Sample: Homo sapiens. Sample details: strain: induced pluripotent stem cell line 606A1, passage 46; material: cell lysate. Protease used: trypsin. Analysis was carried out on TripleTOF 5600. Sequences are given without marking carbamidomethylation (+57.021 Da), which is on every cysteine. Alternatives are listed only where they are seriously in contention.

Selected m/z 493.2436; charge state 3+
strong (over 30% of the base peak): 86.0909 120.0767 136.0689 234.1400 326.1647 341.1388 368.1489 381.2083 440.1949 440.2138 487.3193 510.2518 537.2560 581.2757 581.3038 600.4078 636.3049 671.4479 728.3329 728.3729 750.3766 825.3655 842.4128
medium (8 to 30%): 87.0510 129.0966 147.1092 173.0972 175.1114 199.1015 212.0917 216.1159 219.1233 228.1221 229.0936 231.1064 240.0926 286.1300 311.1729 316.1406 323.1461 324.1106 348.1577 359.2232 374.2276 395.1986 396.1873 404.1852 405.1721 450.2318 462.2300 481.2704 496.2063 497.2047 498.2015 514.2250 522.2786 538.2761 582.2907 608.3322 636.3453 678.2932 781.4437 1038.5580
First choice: NPEVPVNFAEFSK [0.99]
Elemental formula: C68H100N16O21 | Monoisotopic mass: 1476.7249 Da | Precursor mass error: -10.8 ppm | Bonds covered: 7 of 12 | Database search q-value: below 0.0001 | Measured neutral mass: 1476.709 Da
Annotation: [(381.21, "y3"), (510.25, "y4"), (581.30, "y5"), (728.37, "y6"), (842.41, "y7"), (341.14, "b3"), (440.21, "b4"), (636.35, "b6"), (750.38, "b7"), (825.37, "y7-NH3"), (462.23, "y8-H2O++"), (311.17, "int(PVN)"), (348.16, "int(FAE)")]